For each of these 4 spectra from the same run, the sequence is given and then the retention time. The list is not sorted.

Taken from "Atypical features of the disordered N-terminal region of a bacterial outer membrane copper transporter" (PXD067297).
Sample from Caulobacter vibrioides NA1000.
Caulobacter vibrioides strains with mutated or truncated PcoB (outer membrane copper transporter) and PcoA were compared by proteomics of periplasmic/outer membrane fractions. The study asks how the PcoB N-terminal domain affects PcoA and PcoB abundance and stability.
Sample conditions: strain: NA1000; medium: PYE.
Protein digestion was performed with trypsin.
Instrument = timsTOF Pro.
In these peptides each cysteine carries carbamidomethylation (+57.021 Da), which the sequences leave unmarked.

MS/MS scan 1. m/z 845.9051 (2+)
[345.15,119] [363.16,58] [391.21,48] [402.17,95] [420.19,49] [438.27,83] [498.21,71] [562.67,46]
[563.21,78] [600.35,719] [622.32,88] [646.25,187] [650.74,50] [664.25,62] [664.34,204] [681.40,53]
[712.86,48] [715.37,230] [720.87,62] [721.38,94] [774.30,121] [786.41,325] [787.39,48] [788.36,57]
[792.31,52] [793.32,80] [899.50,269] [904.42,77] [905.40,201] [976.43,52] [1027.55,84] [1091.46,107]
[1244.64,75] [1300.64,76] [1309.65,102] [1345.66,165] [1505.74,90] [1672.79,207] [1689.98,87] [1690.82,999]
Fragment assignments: 600.35 = y5 | 715.37 = y6 | 786.41 = y7 | 899.50 = y8 | 1027.55 = y9 | 622.32 = y11++ | 1300.64 = y12 | 563.21 = b6 | 664.25 = b7 | 792.31 = b8 | 905.40 = b9 | 976.43 = b10 | 1091.46 = b11 | 646.25 = b7-H2O | 774.30 = b8-H2O
Peptide: ADGFGDTQIADPLNTR (prob. 99%)
RT (min): 37.1

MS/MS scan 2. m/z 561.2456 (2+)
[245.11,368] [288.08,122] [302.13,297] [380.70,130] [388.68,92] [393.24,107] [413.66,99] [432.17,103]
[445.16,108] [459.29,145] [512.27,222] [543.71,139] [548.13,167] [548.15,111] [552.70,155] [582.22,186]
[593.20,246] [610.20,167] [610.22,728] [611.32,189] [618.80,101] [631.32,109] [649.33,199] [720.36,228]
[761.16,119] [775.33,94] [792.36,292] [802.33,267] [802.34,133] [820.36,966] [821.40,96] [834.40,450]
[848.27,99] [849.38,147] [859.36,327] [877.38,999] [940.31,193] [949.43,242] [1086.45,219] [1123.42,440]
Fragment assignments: 245.11 = y2 | 302.13 = y3 | 512.27 = y5 | 649.33 = y6 | 720.36 = y7 | 834.40 = y8 | 949.43 = y9 | 288.08 = b3 | 610.22 = b6 | 820.36 = b8 | 877.38 = b9 | 631.32 = y6-H2O | 593.20 = b6-NH3 | 802.34 = b8-H2O | 859.36 = b9-H2O | 582.22 = a6 | 792.36 = a8 | 849.38 = a9
Peptide: DGDNAHPIGPE (prob. 99%)
RT (min): 18.2

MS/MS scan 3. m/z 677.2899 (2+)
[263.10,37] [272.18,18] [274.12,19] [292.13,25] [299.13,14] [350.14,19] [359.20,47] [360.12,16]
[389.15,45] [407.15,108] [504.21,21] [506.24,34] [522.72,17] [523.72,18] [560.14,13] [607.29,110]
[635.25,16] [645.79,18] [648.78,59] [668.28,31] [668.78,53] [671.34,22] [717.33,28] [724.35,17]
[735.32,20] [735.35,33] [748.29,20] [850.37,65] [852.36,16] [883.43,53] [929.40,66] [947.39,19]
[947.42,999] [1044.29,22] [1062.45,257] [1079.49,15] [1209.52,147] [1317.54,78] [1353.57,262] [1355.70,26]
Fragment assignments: 359.20 = y3 | 506.24 = y4 | 607.29 = y5 | 735.35 = y6 | 850.37 = y7 | 947.42 = y8 | 1062.45 = y9 | 1209.52 = y10 | 648.78 = y11++ | 292.13 = b3 | 407.15 = b4 | 504.21 = b5 | 671.34 = y6-CH4SO | 717.33 = y6-H2O | 929.40 = y8-H2O | 522.72 = y9-H2O++ | 274.12 = b3-H2O | 389.15 = b4-H2O | 668.28 = p-H2O++ | 668.78 = p-NH3++ | 1353.57 = p | 263.10 = FD internal
Peptide: GSFDPDQTM[Oxidation]SPR (prob. 99%)
RT (min): 19.5

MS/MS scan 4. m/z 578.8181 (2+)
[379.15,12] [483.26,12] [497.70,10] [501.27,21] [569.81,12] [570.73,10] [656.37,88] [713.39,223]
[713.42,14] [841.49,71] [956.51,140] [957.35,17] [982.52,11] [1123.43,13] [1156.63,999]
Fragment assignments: 656.37 = y6 | 713.39 = y7 | 841.49 = y8 | 956.51 = y9 | 501.27 = b5 | 982.52 = b10 | 483.26 = b5-H2O | 569.81 = p-H2O++ | 1156.63 = p
Peptide: SIDKGPVEGVR (prob. 99%)
RT (min): 18.3